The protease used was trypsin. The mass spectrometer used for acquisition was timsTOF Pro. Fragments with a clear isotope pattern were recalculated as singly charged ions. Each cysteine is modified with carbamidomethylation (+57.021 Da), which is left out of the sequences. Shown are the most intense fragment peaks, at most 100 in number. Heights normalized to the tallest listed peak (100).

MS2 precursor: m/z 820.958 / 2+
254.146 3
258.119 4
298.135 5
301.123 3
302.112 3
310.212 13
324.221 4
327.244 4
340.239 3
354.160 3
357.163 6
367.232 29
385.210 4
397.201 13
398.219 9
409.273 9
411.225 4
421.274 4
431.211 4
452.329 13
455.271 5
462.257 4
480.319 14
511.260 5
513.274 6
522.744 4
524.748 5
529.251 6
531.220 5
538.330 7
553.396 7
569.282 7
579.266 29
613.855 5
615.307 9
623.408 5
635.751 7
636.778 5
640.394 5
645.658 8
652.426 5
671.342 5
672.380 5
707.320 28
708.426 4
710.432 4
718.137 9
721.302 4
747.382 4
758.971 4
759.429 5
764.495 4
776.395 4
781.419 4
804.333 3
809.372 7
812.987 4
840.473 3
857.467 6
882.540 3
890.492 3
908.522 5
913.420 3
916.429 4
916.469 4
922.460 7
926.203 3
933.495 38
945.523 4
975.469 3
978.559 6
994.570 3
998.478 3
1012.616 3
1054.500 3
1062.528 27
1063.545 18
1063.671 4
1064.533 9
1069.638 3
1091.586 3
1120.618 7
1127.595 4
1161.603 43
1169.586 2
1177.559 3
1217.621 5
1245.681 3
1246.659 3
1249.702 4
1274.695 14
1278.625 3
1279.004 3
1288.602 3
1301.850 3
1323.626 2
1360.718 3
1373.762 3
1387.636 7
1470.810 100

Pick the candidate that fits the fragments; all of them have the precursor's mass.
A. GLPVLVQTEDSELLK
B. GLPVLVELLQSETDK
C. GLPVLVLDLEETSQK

B fits best.

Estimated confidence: 0.99
Peaks accounted for:
mz,ion
310.212,LPV internal
367.232,b4
480.319,b5
579.266,y5
707.320,y6
708.426,b7
916.469,y8-NH3
933.495,y8
1062.528,y9
1161.603,y10
1274.695,y11
1373.762,y12
1470.810,y13